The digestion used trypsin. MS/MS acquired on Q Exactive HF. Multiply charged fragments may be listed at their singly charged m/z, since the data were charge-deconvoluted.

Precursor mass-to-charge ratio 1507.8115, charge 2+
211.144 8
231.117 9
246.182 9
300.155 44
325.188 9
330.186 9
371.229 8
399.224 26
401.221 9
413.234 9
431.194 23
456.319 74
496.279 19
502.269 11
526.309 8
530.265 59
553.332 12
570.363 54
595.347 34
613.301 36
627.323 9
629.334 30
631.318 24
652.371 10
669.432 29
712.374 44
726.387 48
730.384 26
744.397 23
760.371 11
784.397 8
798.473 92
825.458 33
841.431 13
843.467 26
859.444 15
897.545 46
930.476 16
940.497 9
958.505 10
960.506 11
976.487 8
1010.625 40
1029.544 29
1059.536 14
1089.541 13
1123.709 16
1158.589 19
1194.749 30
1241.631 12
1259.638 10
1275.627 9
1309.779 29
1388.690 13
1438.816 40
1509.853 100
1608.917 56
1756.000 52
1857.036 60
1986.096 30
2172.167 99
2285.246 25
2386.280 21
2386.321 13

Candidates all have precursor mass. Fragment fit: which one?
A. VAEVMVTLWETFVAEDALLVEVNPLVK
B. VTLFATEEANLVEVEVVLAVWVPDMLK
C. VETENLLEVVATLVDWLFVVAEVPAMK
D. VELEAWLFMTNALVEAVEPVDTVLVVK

VAEVMVTLWETFVAEDALLVEVNPLVK, listed as A. In terms of matched b and y ions, the counts are 28 for A, 0 for B, 0 for C and 2 for D.

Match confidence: 99%
Identified fragments: 211.14 [internal PL], 231.12 [internal VM], 246.18 [y2], 300.16 [b3], 325.19 [internal NPL], 330.19 [internal VMV], 371.23 [a4], 399.22 [b4], 401.22 [internal TLW], 431.19 [internal AEVM], 456.32 [y4], 502.27 [a5], 530.27 [b5], 553.33 [y5-NH3], 570.36 [y5], 629.33 [b6], 669.43 [y6], 712.37 [b7-H2O], 730.38 [b7], 798.47 [y7], 825.46 [b8-H2O], 843.47 [b8], 897.55 [y8], 1010.63 [y9], 1029.54 [b9], 1123.71 [y10], 1158.59 [b10], 1194.75 [y11], 1241.63 [b11-H2O], 1259.64 [b11], 1309.78 [y12], 1388.69 [b12-H2O], 1438.82 [y13], 1509.85 [y14], 1608.92 [y15], 1756.00 [y16], 1857.04 [y17], 1986.10 [y18], 2172.17 [y19], 2285.25 [y20], 2386.28 [y21]